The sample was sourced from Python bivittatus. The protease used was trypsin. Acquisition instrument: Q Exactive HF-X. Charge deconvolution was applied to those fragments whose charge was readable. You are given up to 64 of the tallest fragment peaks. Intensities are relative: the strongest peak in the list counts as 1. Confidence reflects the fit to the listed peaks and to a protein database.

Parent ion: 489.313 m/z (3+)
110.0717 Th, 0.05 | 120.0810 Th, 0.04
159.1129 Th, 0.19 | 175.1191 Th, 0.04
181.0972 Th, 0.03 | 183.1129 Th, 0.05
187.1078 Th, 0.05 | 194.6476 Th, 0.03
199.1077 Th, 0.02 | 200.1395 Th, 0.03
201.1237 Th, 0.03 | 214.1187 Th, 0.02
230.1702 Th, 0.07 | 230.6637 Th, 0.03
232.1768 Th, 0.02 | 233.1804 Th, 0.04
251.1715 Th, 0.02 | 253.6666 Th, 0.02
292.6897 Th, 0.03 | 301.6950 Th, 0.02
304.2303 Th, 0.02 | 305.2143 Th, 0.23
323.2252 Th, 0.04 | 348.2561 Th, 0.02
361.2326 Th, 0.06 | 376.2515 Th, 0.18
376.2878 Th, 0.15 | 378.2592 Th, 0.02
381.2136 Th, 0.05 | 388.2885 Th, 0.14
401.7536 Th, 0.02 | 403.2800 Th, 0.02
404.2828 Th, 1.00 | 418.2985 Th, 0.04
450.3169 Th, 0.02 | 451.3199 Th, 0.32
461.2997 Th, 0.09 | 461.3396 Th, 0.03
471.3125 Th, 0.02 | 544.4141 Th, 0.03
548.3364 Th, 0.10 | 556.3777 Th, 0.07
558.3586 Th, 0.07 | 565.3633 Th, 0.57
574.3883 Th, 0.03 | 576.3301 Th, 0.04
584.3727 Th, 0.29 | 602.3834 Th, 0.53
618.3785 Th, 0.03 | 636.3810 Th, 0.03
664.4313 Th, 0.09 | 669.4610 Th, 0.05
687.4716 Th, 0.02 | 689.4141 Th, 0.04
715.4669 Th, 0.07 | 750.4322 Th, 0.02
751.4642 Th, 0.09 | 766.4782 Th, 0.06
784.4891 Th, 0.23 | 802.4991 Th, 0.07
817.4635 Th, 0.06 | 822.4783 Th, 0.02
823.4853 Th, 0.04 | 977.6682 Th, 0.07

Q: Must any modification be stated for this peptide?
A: Yes. Present: a TMTpro tag on the N-terminus and a TMTpro tag on K8.

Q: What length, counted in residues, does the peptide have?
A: Number of residues: 8.

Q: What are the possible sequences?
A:
- [TMTpro]-VPTISVNK[TMTpro] (confident, 99%)

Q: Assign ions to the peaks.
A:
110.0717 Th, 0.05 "?" | 120.0810 Th, 0.04 "?"
159.1129 Th, 0.19 "internal SV-CO" | 175.1191 Th, 0.04 "?"
181.0972 Th, 0.03 "internal PT-H2O" | 183.1129 Th, 0.05 "internal IS-H2O"
187.1078 Th, 0.05 "internal SV" | 194.6476 Th, 0.03 "?"
199.1077 Th, 0.02 "internal PT" | 200.1395 Th, 0.03 "?"
201.1237 Th, 0.03 "internal IS" | 214.1187 Th, 0.02 "internal VN"
230.1702 Th, 0.07 "?" | 230.6637 Th, 0.03 "?"
232.1768 Th, 0.02 "?" | 233.1804 Th, 0.04 "?"
251.1715 Th, 0.02 "?" | 253.6666 Th, 0.02 "?"
292.6897 Th, 0.03 "?" | 301.6950 Th, 0.02 "?"
304.2303 Th, 0.02 "?" | 305.2143 Th, 0.23 "whole tag"
323.2252 Th, 0.04 "?" | 348.2561 Th, 0.02 "?"
361.2326 Th, 0.06 "?" | 376.2515 Th, 0.18 "?"
376.2878 Th, 0.15 "a1" | 378.2592 Th, 0.02 "?"
381.2136 Th, 0.05 "?" | 388.2885 Th, 0.14 "?"
401.7536 Th, 0.02 "?" | 403.2800 Th, 0.02 "?"
404.2828 Th, 1.00 "b1" | 418.2985 Th, 0.04 "?"
450.3169 Th, 0.02 "?" | 451.3199 Th, 0.32 "y1"
461.2997 Th, 0.09 "?" | 461.3396 Th, 0.03 "?"
471.3125 Th, 0.02 "?" | 544.4141 Th, 0.03 "?"
548.3364 Th, 0.10 "y2-NH3" | 556.3777 Th, 0.07 "?"
558.3586 Th, 0.07 "?" | 565.3633 Th, 0.57 "y2"
574.3883 Th, 0.03 "a3" | 576.3301 Th, 0.04 "?"
584.3727 Th, 0.29 "b3-H2O" | 602.3834 Th, 0.53 "b3"
618.3785 Th, 0.03 "?" | 636.3810 Th, 0.03 "?"
664.4313 Th, 0.09 "y3" | 669.4610 Th, 0.05 "?"
687.4716 Th, 0.02 "a4" | 689.4141 Th, 0.04 "?"
715.4669 Th, 0.07 "b4" | 750.4322 Th, 0.02 "?"
751.4642 Th, 0.09 "y4" | 766.4782 Th, 0.06 "?"
784.4891 Th, 0.23 "b5-H2O" | 802.4991 Th, 0.07 "b5"
817.4635 Th, 0.06 "?" | 822.4783 Th, 0.02 "?"
823.4853 Th, 0.04 "?" | 977.6682 Th, 0.07 "?"

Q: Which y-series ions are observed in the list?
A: y1, y2, y3 and y4.

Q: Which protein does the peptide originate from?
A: Adenylyl cyclase-associated protein (CAP2, A0A9F5MYB6), residues 436 to 443.

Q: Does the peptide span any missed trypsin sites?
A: No missed sites.

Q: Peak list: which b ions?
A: b1, b3, b4 and b5.